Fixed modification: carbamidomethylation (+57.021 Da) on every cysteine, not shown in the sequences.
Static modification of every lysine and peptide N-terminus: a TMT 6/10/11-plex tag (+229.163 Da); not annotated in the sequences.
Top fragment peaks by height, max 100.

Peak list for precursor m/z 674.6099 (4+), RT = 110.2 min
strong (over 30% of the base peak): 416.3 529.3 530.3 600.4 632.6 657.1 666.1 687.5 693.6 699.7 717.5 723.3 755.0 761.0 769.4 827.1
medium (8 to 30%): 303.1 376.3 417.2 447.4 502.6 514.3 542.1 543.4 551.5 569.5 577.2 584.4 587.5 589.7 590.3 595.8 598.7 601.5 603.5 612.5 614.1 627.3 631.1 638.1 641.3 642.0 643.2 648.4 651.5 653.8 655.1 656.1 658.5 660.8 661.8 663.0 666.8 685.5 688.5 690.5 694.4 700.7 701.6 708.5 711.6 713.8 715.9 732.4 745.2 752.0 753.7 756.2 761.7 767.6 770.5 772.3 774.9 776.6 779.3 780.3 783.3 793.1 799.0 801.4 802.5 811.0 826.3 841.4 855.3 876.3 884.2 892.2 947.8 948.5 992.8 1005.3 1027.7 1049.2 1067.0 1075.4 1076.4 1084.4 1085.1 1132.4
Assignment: ILNAHMDSLQWIDQNSALLQR [near certain]
PTMs: only the fixed ones | Molecular formula: C115[13C]4H192N33[15N]O35S | Theoretical neutral mass: 2694.4115 Da | Error: -0.4 ppm | Intensity explained: 21% | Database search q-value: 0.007 | Protein's organism: Homo sapiens | Measured neutral mass: 2694.410 Da
Interpreted peaks:
303.1,y2+
416.3,y3+
529.3,y4+
600.4,y5+
687.5,y6+
801.4,y7+
793.1,y13++
884.2,b13++
1005.3,b15++
417.2,y3+ isotope
530.3,y4+ isotope
601.5,y5+ isotope
688.5,y6+ isotope

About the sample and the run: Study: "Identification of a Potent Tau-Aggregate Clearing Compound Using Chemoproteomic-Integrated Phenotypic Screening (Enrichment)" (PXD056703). Sample organism: Homo sapiens. Live SH-SY5Y cells treated with probe (5 µM) ± competitor (25 µM) 30 min; lysis, CuAAC click to biotin-azide, MeOH/CHCl3 precipitation, reduction/alkylation, streptavidin enrichment, on-bead trypsin digestion, TMT labelling, fractionation; Orbitrap Fusion Lumos. Experimental condition: strain: SH-SY5Y; material: cell lysate; extract: streptavidin enrichment of probe-labelled proteins. Cleavage enzyme: trypsin. The mass spectrometer used was Orbitrap Fusion Lumos, with CID as the fragmentation method. Fragment m/z values are accurate only to about 0.5.